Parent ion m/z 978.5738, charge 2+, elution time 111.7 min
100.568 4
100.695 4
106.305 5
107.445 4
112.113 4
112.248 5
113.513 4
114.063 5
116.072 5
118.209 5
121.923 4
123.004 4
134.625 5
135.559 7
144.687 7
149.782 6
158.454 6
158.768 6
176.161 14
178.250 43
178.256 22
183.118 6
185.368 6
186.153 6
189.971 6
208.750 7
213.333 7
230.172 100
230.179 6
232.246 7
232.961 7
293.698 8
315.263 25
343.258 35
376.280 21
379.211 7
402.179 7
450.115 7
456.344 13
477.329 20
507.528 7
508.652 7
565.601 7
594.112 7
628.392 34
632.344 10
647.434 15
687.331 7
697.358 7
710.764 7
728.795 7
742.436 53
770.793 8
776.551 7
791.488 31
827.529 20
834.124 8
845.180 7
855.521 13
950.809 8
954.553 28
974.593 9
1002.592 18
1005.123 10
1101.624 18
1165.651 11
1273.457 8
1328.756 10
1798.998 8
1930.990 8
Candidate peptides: {"[TMT6plex]-ILGDNIFYGSGLTK[TMT6plex]": "99%"}
Formula: C85[13C]8H148N18[15N]2O25
Calculated monoisotopic mass: 1955.1134 Da
Precursor mass error: +10.1 ppm
Cleavages seen: 10 of 13
Observed mass: 1955.133 Da
Fragment matches: {"230.172": "whole tag", "315.263": "a_1", "343.258": "b_1", "376.280": "y_1", "456.344": "b_2", "477.329": "y_2", "628.392": "b_4", "647.434": "y_4", "742.436": "b_5", "791.488": "y_6", "827.529": "a_6", "855.521": "b_6", "954.553": "y_7", "974.593": "a_7", "1002.592": "b_7", "1101.624": "y_8", "1165.651": "b_8", "1328.756": "y_10"}

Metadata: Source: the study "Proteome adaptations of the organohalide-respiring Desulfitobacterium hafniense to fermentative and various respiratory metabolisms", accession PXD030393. Sample species: Desulfitobacterium hafniense DCB-2. Conditions of this sample: strain: DCB-2; material: cells; extract: OFF-Gel peptide fraction; fraction: 06. The proteins had been digested by trypsin. Instrument = Orbitrap Fusion Lumos; fragmentation = HCD.